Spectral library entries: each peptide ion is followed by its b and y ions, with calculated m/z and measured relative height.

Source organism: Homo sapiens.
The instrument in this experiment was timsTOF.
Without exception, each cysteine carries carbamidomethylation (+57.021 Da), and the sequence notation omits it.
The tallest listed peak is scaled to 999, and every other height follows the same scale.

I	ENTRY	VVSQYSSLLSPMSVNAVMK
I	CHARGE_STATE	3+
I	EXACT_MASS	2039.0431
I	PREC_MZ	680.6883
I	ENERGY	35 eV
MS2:
{377.222, 756} [y3]
{448.259, 405} [y4]
{488.751, 999} [y9^2]
{532.267, 594} [y10^2]
{562.302, 594} [y5]
{577.298, 765} [b5]
{661.370, 459} [y6]
{732.383, 639} [y14^2]
{748.402, 576} [y7]
{751.362, 261} [b7]
{864.446, 441} [b8]
{879.443, 639} [y8]
{976.495, 846} [y9]
{977.530, 738} [b9]
{1063.527, 414} [y10]
{1064.562, 711} [b10]

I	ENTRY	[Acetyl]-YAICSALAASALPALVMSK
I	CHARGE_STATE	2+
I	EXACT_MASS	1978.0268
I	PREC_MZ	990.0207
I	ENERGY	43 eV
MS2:
{277.118, 540} [b2]
{365.185, 603} [y3]
{390.202, 654} [b3]
{464.254, 572} [y4]
{550.233, 572} [b4]
{637.265, 421} [b5]
{708.302, 390} [b6]
{745.428, 559} [y7]
{821.386, 408} [b7]
{858.512, 346} [y8]
{892.423, 603} [b8]
{929.549, 540} [y9]
{963.460, 408} [b9]
{1016.581, 685} [y10]
{1050.492, 364} [b10]
{1087.618, 986} [y11]
{1121.530, 239} [b11]
{1158.655, 999} [y12]
{1234.614, 327} [b12]
{1342.776, 276} [y14]
{1429.808, 239} [y15]

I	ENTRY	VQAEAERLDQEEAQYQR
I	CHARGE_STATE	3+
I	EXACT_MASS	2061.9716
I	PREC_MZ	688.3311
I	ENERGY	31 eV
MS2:
{299.171, 999} [b3]
{428.214, 717} [b4]
{466.241, 700} [y3]
{594.299, 888} [y4]
{665.337, 265} [y5]
{794.379, 999} [y6]
{818.390, 683} [y13^2]
{918.430, 897} [y15^2]
{923.422, 982} [y7]
{982.459, 324} [y16^2]
{1398.650, 427} [b12]

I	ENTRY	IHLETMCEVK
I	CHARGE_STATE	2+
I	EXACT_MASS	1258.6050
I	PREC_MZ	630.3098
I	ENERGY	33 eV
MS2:
{246.181, 631} [y2]
{251.150, 355} [b2]
{364.234, 585} [b3]
{375.224, 565} [y3]
{535.254, 532} [y4]
{594.325, 519} [b5]
{666.295, 631} [y5]
{725.365, 368} [b6]
{767.343, 315} [y6]
{885.396, 730} [b7]
{896.385, 782} [y7]
{1009.469, 999} [y8]
{1014.438, 414} [b8]
{1113.507, 736} [b9]

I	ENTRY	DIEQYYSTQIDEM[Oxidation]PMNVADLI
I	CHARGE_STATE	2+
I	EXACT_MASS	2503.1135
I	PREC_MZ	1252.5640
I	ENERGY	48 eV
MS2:
{431.250, 714} [y4]
{486.219, 889} [b4]
{644.361, 461} [y6]
{649.283, 999} [b5]
{872.455, 746} [y8]
{899.378, 351} [b7]
{1241.568, 406} [b10]
{1632.673, 571} [b13]